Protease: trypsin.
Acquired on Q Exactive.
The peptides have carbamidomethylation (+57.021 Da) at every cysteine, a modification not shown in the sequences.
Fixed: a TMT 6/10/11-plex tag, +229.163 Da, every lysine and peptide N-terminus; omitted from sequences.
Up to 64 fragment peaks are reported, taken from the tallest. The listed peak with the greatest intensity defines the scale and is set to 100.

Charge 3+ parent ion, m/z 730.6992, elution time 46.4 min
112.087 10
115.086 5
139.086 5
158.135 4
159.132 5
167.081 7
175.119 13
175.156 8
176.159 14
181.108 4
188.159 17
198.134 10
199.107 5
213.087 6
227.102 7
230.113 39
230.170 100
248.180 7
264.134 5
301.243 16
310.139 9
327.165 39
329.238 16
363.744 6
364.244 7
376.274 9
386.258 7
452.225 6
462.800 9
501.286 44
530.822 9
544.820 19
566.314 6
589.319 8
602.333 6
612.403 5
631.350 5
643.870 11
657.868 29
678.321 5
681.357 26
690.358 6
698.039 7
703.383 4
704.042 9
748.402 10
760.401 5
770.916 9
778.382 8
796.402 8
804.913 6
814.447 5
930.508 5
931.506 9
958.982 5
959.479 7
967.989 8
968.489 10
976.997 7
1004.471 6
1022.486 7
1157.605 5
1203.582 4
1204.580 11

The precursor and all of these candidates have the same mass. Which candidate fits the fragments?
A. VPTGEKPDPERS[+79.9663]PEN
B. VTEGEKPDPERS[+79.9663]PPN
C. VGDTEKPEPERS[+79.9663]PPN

Choice C, VGDTEKPEPERS[+79.9663]PPN. Matching b and y ions: 1 for A, 5 for B and 9 for C.

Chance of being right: 99%
Fragment matches:
112.087 R-NH3 immonium
213.087 y2-NH3
230.113 y2
230.170 tag ion
301.243 a1
310.139 y3-NH3
327.165 y3
329.238 b1
386.258 b2
501.286 b3
544.820 b6(2+)
602.333 b4
657.868 b8(2+)
698.039 precursor-H3PO4(3+)
703.383 int. DTEK
770.916 b10(2+)
778.382 y7-H3PO4
1004.471 y9-H3PO4